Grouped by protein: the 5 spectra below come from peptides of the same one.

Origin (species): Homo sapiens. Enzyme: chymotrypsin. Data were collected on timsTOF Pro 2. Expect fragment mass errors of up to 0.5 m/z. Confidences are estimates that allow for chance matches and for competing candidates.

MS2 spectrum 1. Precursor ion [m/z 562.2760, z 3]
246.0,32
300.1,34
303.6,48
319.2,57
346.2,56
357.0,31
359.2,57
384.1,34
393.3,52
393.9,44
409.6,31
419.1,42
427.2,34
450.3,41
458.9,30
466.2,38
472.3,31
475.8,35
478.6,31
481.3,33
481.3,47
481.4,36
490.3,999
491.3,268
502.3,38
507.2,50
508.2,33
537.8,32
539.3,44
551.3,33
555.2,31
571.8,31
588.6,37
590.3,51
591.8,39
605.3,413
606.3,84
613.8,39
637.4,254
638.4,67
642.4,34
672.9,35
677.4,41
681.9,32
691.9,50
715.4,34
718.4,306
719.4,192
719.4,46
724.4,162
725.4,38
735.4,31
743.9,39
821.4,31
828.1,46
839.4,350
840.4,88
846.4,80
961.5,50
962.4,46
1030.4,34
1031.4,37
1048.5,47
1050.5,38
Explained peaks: y4+ at 490.3, b5+ at 605.3, y7+ at 839.4, b6+ at 718.4, y4+ isotope at 491.3, y5+ at 637.4, y6+ at 724.4, y7+ isotope at 840.4, b7+ at 846.4, y5+ isotope at 638.4, b3+ at 359.2, y3+ at 393.3, b8+ at 961.5, b8++ at 481.3, b9+ at 1048.5, y6+ isotope at 725.4, b9-H2O+ at 1030.4
Possible peptides: {"KMVDMLQDSFPARF": "confident"}

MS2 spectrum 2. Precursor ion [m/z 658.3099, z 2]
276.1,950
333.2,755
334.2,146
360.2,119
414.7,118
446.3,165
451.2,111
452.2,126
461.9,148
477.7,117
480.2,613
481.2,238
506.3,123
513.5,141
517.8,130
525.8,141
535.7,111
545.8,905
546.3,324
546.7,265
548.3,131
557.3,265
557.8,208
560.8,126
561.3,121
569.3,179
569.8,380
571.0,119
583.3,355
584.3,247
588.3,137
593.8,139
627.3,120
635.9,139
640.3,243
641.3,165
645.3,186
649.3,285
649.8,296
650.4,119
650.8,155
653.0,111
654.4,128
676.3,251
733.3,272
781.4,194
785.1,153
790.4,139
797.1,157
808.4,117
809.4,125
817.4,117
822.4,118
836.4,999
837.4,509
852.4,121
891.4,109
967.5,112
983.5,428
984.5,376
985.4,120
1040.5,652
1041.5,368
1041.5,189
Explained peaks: b8+ at 836.4, y2+ at 276.1, y3+ at 333.2, b10+ at 1040.5, y4+ at 480.2, b8+ isotope at 837.4, b9+ at 983.5, b10+ isotope at 1041.5, b5+ at 583.3, prec-H2O++ at 649.3, y7+ at 733.3, y10++ at 557.3, y6+ at 676.3, b6+ at 640.3, y4+ isotope at 481.2, b4+ at 446.3, y9+ at 985.4, y9-H2O+ at 967.5
Possible peptides: {"TTKDHGPVFGPC(cam)": "confident"}

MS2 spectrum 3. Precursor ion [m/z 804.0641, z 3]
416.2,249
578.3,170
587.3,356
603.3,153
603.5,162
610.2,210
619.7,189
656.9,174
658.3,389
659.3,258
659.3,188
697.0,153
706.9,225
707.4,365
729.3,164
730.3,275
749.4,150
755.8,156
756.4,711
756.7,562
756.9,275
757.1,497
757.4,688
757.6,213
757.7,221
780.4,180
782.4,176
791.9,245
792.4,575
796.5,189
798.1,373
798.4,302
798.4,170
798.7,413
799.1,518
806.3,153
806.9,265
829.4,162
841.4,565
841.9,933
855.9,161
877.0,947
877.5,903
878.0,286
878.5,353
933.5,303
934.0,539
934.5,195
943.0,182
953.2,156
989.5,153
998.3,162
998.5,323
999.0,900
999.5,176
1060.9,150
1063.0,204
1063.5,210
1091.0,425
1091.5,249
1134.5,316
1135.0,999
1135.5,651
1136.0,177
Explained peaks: y21++ at 1135.0, y16++ at 877.0, y13++ at 756.4, y15++ at 841.4, y20++ at 1091.0, b7+ at 658.3, prec-H2O+++ at 798.1, b11+ or y18++ at 998.5, y17++ at 933.5, b5+ at 416.2, y14++ or b16++ at 791.9, y12++ at 706.9, y19++ at 1063.0, b8+ at 729.3, y7+ at 829.4, b17++ at 855.9
Possible peptides: {"AASGEELAVAVAERVQEKDSGFF": "confident"}

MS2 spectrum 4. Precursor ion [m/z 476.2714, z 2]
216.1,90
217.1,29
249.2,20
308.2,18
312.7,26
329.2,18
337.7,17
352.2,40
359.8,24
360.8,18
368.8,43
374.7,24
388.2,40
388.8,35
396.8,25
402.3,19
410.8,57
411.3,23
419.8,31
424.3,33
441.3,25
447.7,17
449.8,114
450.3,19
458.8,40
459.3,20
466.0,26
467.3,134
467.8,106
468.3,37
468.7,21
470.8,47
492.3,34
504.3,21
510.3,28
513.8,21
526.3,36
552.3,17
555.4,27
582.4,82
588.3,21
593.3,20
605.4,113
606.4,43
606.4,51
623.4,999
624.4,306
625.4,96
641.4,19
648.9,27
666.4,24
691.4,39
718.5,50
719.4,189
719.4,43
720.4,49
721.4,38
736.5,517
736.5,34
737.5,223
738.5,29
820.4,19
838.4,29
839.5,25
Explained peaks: y5+ at 623.4, y6+ at 736.5, y5+ isotope at 624.4, b6+ at 719.4, prec-H2O++ at 467.3, y5-H2O+ at 605.4, b2+ at 216.1, b5+ at 582.4, y6-H2O+ at 718.5, y3-H2O+ at 352.2, a6+ at 691.4, y4+ at 526.3, b7+ at 820.4, b3+ at 329.2
Possible peptides: {"SQLPRHTL": "confident"}

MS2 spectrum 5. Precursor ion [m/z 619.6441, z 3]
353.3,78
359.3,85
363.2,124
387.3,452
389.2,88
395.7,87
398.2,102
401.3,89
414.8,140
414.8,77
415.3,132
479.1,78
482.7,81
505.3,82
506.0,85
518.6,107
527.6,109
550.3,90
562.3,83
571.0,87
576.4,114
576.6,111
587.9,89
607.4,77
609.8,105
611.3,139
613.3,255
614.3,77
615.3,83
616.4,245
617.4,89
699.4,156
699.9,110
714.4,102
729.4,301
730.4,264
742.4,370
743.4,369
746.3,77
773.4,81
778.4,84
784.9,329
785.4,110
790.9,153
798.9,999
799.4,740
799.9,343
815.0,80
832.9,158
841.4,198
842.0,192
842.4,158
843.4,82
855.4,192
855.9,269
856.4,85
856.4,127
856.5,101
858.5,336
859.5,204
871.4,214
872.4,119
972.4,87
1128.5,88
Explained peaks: b13++ at 798.9, b3+ at 387.3, b6+ at 742.4, y7+ at 858.5, y6+ at 729.4, b5+ at 613.3, y5+ at 616.4, b7+ at 871.4, y7+ isotope at 859.5, b14++ at 855.4, b11++ at 699.4, b7+ isotope at 872.4, y13++ at 785.4, a6+ at 714.4, y5+ isotope at 617.4, y3+ at 389.2, b9+ at 1128.5, a3+ at 359.3, b5+ isotope at 614.3
Possible peptides: {"RMVPEEEQELRAQLE": "confident"}

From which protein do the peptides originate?
Retinaldehyde-binding protein 1 (RLBP1, P12271).

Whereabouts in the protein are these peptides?
RMVPEEEQELRAQLE (9-23), TTKDHGPVFGPC (26-37), SQLPRHTL (38-45), AASGEELAVAVAERVQEKDSGFF (74-96), KMVDMLQDSFPARF (222-235).

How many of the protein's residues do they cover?
The peptides cover 72 of the 317 residues, i.e. 23%.